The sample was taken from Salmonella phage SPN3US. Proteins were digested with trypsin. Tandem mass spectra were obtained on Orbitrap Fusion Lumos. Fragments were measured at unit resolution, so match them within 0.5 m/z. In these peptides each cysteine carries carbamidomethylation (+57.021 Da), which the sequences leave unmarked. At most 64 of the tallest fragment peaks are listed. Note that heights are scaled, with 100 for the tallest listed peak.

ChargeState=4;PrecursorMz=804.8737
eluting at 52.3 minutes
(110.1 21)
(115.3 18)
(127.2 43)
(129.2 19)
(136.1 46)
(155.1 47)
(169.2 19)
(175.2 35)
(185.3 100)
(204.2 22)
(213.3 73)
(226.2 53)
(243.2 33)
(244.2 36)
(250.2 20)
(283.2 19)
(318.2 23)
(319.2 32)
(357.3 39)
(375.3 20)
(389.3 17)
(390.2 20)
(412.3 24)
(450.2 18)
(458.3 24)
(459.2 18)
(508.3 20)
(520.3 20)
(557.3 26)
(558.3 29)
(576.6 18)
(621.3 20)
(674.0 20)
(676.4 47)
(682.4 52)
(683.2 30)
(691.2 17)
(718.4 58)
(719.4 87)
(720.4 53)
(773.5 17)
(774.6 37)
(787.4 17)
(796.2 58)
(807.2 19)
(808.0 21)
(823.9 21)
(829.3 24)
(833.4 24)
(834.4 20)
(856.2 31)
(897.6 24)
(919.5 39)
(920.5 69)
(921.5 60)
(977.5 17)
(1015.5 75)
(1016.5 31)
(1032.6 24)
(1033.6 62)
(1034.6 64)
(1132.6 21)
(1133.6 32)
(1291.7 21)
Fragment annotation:
110.1	imm(H)
136.1	imm(Y)
175.2	y1
185.3	a2
213.3	b2
319.2	y3
450.2	y4
676.4	y6
682.4	y12++
787.4	y7-NH3
829.3	y22+++ or b7
856.2	y15++
1015.5	y9
1016.5	y9 13C
Suggested sequence: LVIENYPQGESEM[Oxidation]VTM[Oxidation]PNHPNKPEMGSR, probable
Elemental formula: C135H214N38O47S3
Precursor mass error: -0.9 ppm
Intensity explained: 28%
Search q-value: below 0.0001
Order not shown by the fragments: L1-V2, I3-M13, V14-M16, P17-H19, P20-K22, P23-E24, G26-S27